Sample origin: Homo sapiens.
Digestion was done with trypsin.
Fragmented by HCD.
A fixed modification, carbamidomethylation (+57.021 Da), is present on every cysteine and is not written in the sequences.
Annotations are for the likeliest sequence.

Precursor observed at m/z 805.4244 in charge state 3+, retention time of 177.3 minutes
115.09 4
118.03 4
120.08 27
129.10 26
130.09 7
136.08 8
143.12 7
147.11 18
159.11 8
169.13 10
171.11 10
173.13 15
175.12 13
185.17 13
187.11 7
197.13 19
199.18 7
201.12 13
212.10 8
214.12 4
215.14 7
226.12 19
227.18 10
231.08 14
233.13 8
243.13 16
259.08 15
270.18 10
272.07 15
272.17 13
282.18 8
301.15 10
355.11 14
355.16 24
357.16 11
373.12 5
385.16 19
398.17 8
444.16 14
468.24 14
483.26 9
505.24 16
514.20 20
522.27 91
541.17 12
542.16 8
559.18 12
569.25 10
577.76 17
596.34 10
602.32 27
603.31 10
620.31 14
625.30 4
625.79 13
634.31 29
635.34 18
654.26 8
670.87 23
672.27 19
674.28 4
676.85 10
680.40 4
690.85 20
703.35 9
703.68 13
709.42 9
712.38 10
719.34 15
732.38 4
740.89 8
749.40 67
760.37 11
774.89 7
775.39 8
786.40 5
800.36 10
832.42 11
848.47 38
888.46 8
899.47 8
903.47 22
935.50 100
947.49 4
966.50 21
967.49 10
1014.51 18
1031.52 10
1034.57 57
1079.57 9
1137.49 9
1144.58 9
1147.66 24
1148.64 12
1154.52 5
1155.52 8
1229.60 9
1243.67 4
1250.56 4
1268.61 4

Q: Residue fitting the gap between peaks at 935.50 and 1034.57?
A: Difference 99.07, in line with valine (V) (residue mass 99.07).

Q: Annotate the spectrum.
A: y1 +R at 175.12, y4 +PYS at 522.27, y6 +NI at 749.40, y7 +V at 848.47, y8 +S at 935.50, y9 +V at 1034.57, y10 +L at 1147.66, b3 +CPN(+0.98) at 373.12, b4 +A at 444.16, b5 +D at 559.18, b6 +L at 672.27, b7 +K at 800.36, b10 +PQE at 1154.52, b10^2+ at 577.76, b11^2+ +I at 634.31, b12^2+ +L at 690.85, y4-NH3 at 505.24, y6-NH3 at 732.38, b3-H2O at 355.11, b5-H2O at 541.17, b5-NH3 at 542.16, b6-H2O at 654.26, b10-NH3 at 1137.49, b10-NH3^2+ at 569.25, b11-H2O^2+ at 625.30, b11-NH3^2+ at 625.79, b14-H2O^2+ at 774.89, b14-NH3^2+ at 775.39, int VS-CO at 159.11, int VS at 187.11, int IL-CO at 199.18, int VN at 214.12, int EI-CO at 215.14, int PQ at 226.12, int IL at 227.18, int EI at 243.13, int SVN at 301.15, int PQE at 355.16, int KPQE at 483.26, int PQEILV at 680.40, imm. Y at 136.08

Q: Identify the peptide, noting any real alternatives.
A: CPN(+0.98)ADLKPQEILVSVNIPYSR
Estimated probability: 99%

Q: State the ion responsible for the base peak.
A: The m/z 935.50 peak is y8, meaning the last 8 residues (SVNIPYSR), charge 1+.

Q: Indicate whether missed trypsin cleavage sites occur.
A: Zero.

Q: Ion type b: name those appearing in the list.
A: b3, b4, b5, b6, b7, b10, b11 and b12.

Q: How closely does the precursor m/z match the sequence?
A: +8.4 ppm, based on a calculated m/z of 805.4177.